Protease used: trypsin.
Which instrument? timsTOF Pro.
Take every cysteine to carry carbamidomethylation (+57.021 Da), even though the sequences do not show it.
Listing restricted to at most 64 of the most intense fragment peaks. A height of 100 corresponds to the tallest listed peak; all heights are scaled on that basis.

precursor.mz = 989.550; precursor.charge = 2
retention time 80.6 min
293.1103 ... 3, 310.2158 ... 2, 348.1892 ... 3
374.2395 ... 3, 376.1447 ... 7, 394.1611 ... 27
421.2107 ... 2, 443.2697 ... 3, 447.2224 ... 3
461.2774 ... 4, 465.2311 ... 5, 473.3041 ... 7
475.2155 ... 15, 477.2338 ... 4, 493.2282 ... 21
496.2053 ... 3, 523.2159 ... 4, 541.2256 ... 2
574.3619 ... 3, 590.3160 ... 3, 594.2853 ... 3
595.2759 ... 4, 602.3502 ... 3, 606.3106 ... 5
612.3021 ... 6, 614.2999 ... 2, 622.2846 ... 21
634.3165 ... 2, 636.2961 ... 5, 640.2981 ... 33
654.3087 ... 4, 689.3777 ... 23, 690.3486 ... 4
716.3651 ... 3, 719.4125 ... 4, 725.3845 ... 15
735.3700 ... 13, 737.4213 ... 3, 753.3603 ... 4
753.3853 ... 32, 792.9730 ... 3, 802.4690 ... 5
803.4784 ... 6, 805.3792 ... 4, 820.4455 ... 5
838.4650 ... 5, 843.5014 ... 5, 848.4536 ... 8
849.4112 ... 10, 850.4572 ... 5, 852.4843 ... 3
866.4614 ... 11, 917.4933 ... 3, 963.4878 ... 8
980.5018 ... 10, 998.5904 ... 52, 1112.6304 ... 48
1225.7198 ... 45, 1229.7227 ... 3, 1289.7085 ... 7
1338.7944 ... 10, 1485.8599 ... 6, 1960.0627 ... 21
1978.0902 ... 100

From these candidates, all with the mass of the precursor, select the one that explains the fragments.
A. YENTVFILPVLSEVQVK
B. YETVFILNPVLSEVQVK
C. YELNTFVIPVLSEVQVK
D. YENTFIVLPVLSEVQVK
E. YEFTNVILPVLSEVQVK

B, which is YETVFILNPVLSEVQVK.

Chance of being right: 99%
Peak identities:
293.1103: b2
348.1892: int(TVF)
374.2395: y3
376.1447: b3-H2O
394.1611: b3
461.2774: int(TVFI)
465.2311: a4
473.3041: y4
475.2155: b4-H2O
477.2338: int(ETVF)
493.2282: b4
602.3502: y5
612.3021: a5
622.2846: b5-H2O
640.2981: b5
689.3777: y6
725.3845: a6
735.3700: b6-H2O
753.3853: b6
792.9730: y14(2+)
802.4690: y7
838.4650: a7
843.5014: y15(2+)
848.4536: b7-H2O
866.4614: b7
963.4878: b8-NH3
980.5018: b8
998.5904: y9
1112.6304: y10
1225.7198: y11
1289.7085: b11
1338.7944: y12
1485.8599: y13
1978.0902: parent